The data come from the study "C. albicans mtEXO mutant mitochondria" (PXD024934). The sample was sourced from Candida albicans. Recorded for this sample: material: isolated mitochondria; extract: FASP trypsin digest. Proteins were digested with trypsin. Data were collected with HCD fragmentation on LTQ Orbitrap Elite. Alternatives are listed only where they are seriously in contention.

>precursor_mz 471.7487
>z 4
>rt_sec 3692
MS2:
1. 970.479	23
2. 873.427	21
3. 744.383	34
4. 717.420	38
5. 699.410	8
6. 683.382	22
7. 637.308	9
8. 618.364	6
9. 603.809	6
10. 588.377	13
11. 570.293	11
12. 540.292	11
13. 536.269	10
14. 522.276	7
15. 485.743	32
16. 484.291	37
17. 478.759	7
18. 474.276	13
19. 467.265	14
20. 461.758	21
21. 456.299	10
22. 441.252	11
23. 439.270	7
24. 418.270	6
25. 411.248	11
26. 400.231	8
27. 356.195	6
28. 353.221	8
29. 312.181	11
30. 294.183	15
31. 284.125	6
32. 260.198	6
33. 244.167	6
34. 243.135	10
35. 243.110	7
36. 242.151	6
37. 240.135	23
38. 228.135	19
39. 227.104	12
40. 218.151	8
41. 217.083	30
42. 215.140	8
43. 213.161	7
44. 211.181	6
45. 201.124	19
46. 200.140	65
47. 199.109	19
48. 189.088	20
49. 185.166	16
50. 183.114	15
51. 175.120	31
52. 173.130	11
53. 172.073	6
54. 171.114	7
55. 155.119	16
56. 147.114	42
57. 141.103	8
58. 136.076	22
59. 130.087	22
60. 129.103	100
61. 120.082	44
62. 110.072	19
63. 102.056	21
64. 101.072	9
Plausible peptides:
* KIGNAISETPEGFEVHR: very high, 99%
Mods: none | Explained intensity: 33% | Precursor neutral mass: 1882.966 Da | Residues whose order the peaks leave open: K1-A5, I6-E8, G12-F13
Matched peaks:
- imm(E), 102.056
- imm(H), 110.072
- imm(F), 120.082
- b(3)-H2O++, 141.103
- y(1), 175.120
- int(GNA), 243.110
- int(PEG), 284.125
- y(2), 312.181
- int(IGNA), 356.195
- y(3), 411.248
- a(5), 456.299
- b(5)-NH3, 467.265
- b(5), 484.291
- y(8)++, 485.743
- y(4)-H2O, 522.276
- y(9)++, 536.269
- y(4), 540.292
- y(6), 744.383
- y(7), 873.427
- y(8), 970.479